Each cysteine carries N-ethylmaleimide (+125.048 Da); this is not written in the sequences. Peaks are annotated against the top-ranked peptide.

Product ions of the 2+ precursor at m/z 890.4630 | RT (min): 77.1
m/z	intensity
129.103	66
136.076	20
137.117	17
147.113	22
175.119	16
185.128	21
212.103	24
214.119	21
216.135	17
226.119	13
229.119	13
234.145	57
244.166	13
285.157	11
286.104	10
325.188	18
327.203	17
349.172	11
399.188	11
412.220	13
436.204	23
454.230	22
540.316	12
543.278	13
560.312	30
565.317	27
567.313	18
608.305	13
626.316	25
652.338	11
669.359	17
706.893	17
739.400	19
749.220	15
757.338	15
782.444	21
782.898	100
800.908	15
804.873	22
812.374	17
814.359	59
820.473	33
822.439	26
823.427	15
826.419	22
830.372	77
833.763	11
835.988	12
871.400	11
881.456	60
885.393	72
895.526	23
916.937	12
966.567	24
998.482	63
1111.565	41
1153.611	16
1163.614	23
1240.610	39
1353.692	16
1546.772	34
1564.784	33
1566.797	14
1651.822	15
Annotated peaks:
y1 +K: 147.113
y2 +S: 234.145
y3 +D: 349.172
y4 +S: 436.204
y7 +GTY: 757.338
y8 +G: 814.359
y9 +A: 885.393
y10 +L: 998.482
y11 +I: 1111.565
y12 +E: 1240.610
y13 +L: 1353.692
y15 +PN: 1564.784
y15^2: 782.898
y16 +S: 1651.822
y16^2: 826.419
b2 +KS: 216.135
b5 +PNL: 540.316
b6 +E: 669.359
b7 +I: 782.444
b8 +L: 895.526
b9 +A: 966.567
b15: 1546.772
y1-18: 129.103
b6-17: 652.338
p-18^2: 881.456
int LA: 185.128
int PN: 212.103
int PNL: 325.188
int SPNL: 412.220
int PNLE: 454.230
int PNLEI: 567.313
imm Y: 136.076
Match: KSPNLEILAGGTYSDSK (secure, 99%)
Modified residues: none
Chemical formula: C77H126N20O28
Protein's organism: Drosophila melanogaster
Precursor neutral mass: 1778.911 Da

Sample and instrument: The sample under study is from Drosophila melanogaster. Experimental condition: strain: S2R+; material: cells; silac mix: Hakai knockdown (heavy) vs lacZ control knockdown (light), forward. The digesting enzyme was trypsin. Instrument = Q Exactive Plus; fragmentation = HCD.